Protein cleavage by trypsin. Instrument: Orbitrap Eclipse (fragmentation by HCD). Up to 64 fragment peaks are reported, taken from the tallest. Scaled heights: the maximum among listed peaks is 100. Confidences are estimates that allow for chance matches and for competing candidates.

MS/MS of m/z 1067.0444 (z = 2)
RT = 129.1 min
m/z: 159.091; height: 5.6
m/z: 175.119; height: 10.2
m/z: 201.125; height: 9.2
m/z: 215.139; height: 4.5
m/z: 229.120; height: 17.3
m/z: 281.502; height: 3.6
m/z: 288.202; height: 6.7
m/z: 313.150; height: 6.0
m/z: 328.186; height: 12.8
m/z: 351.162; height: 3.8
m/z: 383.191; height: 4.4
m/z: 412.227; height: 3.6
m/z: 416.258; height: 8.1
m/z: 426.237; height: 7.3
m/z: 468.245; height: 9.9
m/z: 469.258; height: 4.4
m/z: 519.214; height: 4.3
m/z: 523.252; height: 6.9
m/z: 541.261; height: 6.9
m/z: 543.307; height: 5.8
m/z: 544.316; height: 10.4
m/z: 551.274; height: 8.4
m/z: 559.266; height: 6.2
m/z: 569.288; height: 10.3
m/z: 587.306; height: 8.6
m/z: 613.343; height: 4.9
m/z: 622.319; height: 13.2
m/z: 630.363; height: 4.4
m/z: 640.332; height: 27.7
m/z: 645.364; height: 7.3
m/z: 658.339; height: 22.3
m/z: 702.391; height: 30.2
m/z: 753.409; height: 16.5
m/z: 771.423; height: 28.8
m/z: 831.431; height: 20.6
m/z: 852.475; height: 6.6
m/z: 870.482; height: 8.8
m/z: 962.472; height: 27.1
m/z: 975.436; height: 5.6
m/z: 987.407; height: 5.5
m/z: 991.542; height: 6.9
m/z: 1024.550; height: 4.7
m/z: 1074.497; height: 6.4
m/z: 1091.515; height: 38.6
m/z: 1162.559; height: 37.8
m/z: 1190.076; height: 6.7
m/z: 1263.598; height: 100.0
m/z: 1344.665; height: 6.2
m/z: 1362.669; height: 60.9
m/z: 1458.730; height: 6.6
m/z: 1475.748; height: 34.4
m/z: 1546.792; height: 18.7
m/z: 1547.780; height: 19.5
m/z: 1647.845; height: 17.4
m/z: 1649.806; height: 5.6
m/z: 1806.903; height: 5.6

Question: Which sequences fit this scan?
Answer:
* DLVSATALVTAEMEGTQQLR (high, 99%)

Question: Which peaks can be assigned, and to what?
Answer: 175.119 y1 | 201.125 a2 | 229.120 b2 | 288.202 y2 | 328.186 b3 | 416.258 y3 | 468.245 b5-H2O | 544.316 y4 | 569.288 b6-H2O | 587.306 b6 | 640.332 b7-H2O | 645.364 y5 | 658.339 b7 | 702.391 y6 | 753.409 b8-H2O | 771.423 b8 | 831.431 y7 | 852.475 b9-H2O | 870.482 b9 | 962.472 y8 | 1024.550 b11-H2O | 1074.497 y9-NH3 | 1091.515 y9 | 1162.559 y10 | 1263.598 y11 | 1344.665 y12-H2O | 1362.669 y12 | 1458.730 y13-NH3 | 1475.748 y13 | 1546.792 y14 | 1647.845 y15

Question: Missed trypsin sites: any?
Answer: Missed cleavages: none.

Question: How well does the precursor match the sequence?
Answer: Theory gives m/z 1067.0464; the error is then -1.9 ppm.

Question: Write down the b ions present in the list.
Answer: b2, b3, b6, b7, b8 and b9.

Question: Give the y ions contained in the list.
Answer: y1, y2, y3, y4, y5, y6, y7, y8, y9, y10, y11, y12, y13, y14 and y15.